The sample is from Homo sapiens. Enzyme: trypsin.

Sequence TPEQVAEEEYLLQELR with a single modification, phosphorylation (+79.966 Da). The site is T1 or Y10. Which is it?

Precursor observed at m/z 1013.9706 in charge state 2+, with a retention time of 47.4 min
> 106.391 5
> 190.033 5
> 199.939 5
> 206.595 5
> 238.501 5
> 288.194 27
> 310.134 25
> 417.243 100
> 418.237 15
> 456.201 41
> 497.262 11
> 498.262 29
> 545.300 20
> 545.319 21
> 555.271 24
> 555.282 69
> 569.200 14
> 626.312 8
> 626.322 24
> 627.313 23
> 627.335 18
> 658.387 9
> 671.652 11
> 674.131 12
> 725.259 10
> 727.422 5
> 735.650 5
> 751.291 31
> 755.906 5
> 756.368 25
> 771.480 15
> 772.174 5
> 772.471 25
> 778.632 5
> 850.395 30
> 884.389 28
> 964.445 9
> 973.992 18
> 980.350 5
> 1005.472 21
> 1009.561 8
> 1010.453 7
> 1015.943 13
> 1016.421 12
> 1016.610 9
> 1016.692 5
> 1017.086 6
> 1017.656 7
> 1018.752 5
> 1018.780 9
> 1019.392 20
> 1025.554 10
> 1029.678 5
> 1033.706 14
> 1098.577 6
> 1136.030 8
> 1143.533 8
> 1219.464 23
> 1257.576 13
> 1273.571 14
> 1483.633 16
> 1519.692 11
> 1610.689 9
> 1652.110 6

Judged by b4 at 456.201, b5 at 555.282 and y13(2+) at 850.395, the fit is to Y10 and not to T1. The residue carrying it is Y10: TPEQVAEEEY[Phospho]LLQELR.

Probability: 98%
Matched peaks:
- 310.134: b3-18
- 417.243: y3
- 456.201: b4
- 545.300: y4
- 555.282: b5
- 626.312: b6
- 658.387: y5
- 771.480: y6
- 850.395: y13(2+)
- 884.389: b8
- 1005.472: prec-17(2+)
- 1143.533: y8
- 1610.689: b13